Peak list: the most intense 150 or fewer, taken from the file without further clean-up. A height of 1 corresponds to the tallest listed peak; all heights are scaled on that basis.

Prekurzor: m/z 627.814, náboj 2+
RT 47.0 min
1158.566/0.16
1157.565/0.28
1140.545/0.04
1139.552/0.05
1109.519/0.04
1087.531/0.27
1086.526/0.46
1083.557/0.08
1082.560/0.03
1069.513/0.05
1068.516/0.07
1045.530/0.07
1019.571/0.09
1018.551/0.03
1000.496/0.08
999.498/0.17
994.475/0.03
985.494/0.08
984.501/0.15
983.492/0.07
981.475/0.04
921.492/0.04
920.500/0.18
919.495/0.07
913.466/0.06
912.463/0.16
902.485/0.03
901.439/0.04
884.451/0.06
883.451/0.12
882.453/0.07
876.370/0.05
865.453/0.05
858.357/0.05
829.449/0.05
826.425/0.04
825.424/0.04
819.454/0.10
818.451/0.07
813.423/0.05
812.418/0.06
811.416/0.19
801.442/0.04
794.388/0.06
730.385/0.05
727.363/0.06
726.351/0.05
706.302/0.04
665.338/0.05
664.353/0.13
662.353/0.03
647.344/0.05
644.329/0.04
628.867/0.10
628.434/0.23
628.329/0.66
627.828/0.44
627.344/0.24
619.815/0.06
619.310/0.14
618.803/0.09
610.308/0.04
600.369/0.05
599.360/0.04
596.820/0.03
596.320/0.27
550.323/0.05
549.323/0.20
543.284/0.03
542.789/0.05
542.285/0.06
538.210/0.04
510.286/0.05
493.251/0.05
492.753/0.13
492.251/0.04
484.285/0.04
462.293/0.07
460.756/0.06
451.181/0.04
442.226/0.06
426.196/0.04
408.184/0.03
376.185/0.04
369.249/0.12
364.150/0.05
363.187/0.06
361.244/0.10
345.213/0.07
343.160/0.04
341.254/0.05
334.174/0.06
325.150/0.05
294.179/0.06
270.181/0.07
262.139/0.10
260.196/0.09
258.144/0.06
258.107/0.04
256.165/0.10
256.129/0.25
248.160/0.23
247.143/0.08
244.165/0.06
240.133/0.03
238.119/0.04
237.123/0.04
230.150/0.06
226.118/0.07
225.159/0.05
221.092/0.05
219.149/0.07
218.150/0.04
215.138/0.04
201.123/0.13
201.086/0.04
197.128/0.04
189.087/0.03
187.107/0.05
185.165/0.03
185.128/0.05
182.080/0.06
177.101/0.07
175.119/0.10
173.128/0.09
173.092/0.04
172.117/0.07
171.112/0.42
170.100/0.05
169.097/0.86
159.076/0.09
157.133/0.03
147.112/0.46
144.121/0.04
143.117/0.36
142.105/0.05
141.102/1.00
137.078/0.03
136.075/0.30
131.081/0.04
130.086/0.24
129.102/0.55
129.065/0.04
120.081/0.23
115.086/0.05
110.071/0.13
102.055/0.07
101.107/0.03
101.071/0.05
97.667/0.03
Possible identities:
1. PASSTFDSTLTK (0.99)
Monoisotopic mass: 1253.6139 Da
Backbone bonds with an ion: 11 of 11
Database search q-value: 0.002
Neutral mass: 1253.613 Da
Cleavage: one end was not made by the enzyme
Residues whose order the peaks leave open: none
Assignments:
- y_1, 147.112
- y_2, 248.160
- y_3, 361.244
- y_4, 462.293
- y_5, 549.323
- y_6, 664.353
- y_7, 811.416
- y_8, 912.463
- y_9, 999.498
- y_10, 1086.526
- y_11, 1157.565
- b_2, 169.097
- b_3, 256.129
- b_4, 343.160
- b_7, 706.302
- y_1-H2O, 129.102
- y_1-NH3, 130.086
- y_2-H2O, 230.150
- y_7-NH3, 794.388
- y_10-H2O, 1068.516
- y_11-H2O, 1139.552
- b_3-H2O, 238.119
- b_4-H2O, 325.150
- b_5-H2O, 426.196
- b_9-H2O, 876.370
- a_2, 141.102
- p-H2O²⁺, 618.803
- int AS-CO, 131.081
- int AS, 159.076
- int ST, 189.087
- int TL-H2O, 197.128
- int TL, 215.138
- int TFD, 364.150
- int STFD, 451.181
- Imm-K, 101.107
- Imm-F, 120.081
- a_2 M+1, 142.105
- b_2 M+1, 170.100
- y_5 M+1, 550.323
- y_7 M+1, 812.418
- y_7 M+2, 813.423
- y_8 M+1, 913.466
- y_9 M+1, 1000.496
- y_10-H2O M+1, 1069.513
- y_10 M+1, 1087.531
- y_11 M+1, 1158.566

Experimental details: The digestion used trypsin. MS instrument: Q Exactive Plus | fragmentation: HCD.